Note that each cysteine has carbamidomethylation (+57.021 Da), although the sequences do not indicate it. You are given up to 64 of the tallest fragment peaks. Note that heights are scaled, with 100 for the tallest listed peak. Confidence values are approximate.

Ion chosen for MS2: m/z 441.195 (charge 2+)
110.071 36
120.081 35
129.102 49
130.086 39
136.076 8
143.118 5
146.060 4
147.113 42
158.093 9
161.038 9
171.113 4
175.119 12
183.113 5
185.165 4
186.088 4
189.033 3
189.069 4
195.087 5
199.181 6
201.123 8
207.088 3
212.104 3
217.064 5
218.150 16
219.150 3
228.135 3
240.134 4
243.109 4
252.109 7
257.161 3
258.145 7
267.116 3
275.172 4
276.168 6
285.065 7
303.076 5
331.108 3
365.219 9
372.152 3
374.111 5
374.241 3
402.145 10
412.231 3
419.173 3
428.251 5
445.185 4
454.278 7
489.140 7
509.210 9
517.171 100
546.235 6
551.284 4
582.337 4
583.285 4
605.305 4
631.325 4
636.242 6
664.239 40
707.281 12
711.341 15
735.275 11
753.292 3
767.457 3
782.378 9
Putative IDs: {"M[Oxidation]S[Dehydrated]NADFAK": "90%"}
Modifications: oxidation on M1 and dehydration on S2
Chemical formula: C37H56N10O13S
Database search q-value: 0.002
Species: Homo sapiens
Precursor neutral mass: 880.375 Da
Stretches of unproven order: M1-S2
Peak assignments: 147.113 = y(1); 218.150 = y(2); 365.219 = y(3); 551.284 = y(5); 217.064 = b(2); 331.108 = b(3); 402.145 = b(4); 517.171 = b(5); 664.239 = b(6); 735.275 = b(7); 129.102 = y(1)-H2O; 130.086 = y(1)-NH3; 201.123 = y(2)-NH3; 189.069 = a(2); 636.242 = a(6); 707.281 = a(7); 158.093 = internal NA-CO; 186.088 = internal NA; 120.081 = imm(F)

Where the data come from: The sample material stems from Homo sapiens. The sample: strain: HEK293T; material: cells; genotype: control vector; treatment: control (empty vector); extract: anti-Flag immunoprecipitation. Proteins were subjected to digestion with trypsin. Acquired on Orbitrap Fusion Lumos with HCD.